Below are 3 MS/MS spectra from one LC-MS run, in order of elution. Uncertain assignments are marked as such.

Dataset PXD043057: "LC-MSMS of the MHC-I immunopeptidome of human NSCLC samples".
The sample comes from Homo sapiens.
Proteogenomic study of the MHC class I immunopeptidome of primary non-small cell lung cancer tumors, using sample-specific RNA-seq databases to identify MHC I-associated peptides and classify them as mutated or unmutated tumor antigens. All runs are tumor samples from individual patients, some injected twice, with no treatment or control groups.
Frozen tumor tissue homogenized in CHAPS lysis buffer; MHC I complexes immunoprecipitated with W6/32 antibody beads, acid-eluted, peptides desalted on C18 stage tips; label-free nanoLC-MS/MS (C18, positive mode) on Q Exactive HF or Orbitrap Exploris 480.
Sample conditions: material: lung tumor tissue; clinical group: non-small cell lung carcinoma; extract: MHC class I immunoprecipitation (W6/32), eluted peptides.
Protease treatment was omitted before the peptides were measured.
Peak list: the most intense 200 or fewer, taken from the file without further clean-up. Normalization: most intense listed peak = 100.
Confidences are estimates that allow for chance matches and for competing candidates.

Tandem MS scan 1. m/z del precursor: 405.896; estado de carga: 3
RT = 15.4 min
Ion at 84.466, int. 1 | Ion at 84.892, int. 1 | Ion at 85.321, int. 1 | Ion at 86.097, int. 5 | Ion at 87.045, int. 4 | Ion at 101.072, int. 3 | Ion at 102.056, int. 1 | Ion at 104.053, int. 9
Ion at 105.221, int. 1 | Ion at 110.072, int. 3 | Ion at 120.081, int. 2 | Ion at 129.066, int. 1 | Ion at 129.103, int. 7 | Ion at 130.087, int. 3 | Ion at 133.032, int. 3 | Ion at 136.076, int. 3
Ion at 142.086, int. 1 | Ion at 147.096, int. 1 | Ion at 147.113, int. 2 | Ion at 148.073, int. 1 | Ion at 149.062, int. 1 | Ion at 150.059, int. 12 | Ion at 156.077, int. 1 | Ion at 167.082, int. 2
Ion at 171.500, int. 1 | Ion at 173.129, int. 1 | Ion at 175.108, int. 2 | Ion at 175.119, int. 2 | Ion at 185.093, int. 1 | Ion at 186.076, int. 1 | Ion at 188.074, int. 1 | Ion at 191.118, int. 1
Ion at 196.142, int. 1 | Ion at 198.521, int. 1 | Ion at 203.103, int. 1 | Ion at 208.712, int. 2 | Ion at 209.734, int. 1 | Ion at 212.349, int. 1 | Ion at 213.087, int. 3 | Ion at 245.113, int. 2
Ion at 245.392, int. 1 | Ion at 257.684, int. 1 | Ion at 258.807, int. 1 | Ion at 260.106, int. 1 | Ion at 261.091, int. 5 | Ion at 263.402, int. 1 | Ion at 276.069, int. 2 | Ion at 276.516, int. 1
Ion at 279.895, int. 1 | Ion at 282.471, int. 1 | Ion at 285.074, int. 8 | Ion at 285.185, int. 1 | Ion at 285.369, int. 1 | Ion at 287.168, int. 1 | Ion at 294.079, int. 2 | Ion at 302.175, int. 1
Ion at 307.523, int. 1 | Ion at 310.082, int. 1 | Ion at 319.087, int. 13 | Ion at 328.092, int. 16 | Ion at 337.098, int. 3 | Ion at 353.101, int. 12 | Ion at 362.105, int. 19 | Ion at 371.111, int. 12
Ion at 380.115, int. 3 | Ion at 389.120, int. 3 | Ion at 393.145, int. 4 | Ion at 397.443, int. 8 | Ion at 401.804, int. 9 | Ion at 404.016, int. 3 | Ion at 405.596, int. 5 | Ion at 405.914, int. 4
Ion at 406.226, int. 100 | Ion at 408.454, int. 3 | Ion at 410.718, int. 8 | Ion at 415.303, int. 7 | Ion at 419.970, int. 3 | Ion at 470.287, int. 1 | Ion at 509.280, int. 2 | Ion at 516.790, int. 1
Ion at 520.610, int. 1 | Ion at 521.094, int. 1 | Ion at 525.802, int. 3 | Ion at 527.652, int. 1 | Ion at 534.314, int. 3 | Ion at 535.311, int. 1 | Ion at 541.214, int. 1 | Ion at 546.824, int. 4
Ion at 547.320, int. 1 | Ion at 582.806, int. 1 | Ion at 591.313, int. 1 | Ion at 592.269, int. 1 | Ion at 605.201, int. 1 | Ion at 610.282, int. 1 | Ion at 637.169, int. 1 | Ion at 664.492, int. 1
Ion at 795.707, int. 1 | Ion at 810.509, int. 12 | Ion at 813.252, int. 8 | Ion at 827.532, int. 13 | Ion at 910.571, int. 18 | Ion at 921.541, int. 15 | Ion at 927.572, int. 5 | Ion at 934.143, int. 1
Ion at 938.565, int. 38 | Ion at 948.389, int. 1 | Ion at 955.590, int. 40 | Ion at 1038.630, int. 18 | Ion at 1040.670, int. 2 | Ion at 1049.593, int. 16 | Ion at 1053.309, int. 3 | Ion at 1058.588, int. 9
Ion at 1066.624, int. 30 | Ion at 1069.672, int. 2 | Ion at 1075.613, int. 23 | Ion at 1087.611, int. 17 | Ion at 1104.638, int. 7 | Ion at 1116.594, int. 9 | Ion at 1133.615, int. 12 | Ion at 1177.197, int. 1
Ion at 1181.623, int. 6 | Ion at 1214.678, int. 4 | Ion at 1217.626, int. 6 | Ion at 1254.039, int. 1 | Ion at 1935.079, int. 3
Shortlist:
1) QRKRLQQQM | 90%
Monoisotopic mass: 1214.6666 Da
Precursor neutral mass: 1214.666 Da
Ions assigned: 86.10 (L/I immonium); 101.07 (a1); 104.05 (M immonium); 150.06 (y1); 260.11 (y2-H2O); 261.09 (y2-NH3); 285.19 (b4²⁺); 810.51 (b6); 910.57 (a7); 921.54 (b7-NH3); 938.57 (b7); 1038.63 (a8); 1049.59 (b8-NH3); 1066.62 (b8); 1087.61 (y8)

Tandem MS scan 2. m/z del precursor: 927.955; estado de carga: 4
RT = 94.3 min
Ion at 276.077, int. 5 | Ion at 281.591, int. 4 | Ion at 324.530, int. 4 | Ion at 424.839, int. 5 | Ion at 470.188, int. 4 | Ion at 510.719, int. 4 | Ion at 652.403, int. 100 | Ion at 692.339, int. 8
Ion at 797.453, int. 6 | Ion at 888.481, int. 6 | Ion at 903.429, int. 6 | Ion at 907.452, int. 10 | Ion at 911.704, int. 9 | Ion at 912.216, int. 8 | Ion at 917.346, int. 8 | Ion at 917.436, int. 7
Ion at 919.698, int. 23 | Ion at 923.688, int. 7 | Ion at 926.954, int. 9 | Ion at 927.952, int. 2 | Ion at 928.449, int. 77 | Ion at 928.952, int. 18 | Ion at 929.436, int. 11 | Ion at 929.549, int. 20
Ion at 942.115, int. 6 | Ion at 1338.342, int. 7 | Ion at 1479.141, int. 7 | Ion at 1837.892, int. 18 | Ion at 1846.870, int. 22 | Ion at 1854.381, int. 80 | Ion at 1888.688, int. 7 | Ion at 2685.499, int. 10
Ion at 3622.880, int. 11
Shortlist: not identified
Precursor neutral mass: 3707.791 Da

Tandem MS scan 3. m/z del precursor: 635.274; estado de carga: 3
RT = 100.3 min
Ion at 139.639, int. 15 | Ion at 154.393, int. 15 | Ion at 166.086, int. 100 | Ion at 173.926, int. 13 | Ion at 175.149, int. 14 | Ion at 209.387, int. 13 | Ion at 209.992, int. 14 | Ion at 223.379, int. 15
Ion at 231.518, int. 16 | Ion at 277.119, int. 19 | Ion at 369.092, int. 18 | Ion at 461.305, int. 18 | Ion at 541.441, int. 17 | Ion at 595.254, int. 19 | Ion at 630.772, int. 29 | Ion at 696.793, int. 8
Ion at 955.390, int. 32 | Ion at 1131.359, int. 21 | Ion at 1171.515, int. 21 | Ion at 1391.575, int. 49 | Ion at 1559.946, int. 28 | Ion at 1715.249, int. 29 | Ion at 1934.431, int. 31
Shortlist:
1) FSYTFHGDPHAMFAEF | 90%
Monoisotopic mass: 1902.8036 Da
Precursor neutral mass: 1902.800 Da
Ions assigned: 166.09 (y1); 277.12 (y2-H2O); 595.25 (b10²⁺); 630.77 (b11²⁺); 955.39 (b8); 1391.58 (b12)